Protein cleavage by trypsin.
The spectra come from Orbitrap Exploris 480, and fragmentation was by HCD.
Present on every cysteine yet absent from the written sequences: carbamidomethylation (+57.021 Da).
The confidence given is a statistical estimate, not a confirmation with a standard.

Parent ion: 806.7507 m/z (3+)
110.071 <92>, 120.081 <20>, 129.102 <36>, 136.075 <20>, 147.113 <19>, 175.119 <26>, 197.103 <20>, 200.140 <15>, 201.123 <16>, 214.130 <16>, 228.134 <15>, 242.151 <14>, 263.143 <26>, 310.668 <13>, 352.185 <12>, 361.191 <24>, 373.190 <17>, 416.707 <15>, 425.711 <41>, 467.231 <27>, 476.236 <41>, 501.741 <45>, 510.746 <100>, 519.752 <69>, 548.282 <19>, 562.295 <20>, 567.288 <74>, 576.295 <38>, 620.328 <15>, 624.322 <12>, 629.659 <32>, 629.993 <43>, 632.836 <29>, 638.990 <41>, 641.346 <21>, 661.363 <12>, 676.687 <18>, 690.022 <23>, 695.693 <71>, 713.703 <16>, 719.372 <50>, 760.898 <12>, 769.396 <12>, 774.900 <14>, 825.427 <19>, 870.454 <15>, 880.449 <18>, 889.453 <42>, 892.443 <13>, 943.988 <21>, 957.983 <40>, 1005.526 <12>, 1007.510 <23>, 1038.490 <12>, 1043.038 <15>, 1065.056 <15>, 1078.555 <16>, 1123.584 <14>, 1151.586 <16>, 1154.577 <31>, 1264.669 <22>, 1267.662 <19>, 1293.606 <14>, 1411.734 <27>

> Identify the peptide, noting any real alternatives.
GRPATHTETSILFHTQHLGAML
Certainty: very high
Next best: n/a

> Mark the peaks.
110.07: imm H
120.08: imm F
197.10: b2-17
201.12: int(SI)
214.13: b2
242.15: int(LGA)
263.14: y2
310.67: b6(2+)
352.19: b7-18(2+)
361.19: b7(2+)
373.19: y4-18
416.71: b8-18(2+)
425.71: b8(2+)
467.23: b9-18(2+)
476.24: b9(2+)
510.75: b10-18(2+)
519.75: b10(2+)
567.29: b11-18(2+)
576.30: b11(2+)
620.33: b6
624.32: b12-17(2+)
632.84: b12(2+)
641.35: y6
769.40: y7
774.90: b14(2+)
825.43: b15(2+)
870.45: y8
880.45: b16-18(2+)
889.45: b16(2+)
957.98: b17(2+)
1005.53: b18-18(2+)
1007.51: y9
1038.49: b10
1043.04: b19(2+)
1078.56: b20(2+)
1123.58: a11
1151.59: b11
1154.58: y10
1264.67: b12
1267.66: y11
1411.73: b13

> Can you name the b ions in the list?
b2, b6, b7, b8, b9, b10, b11, b12, b13, b14, b15, b16, b17, b19 and b20.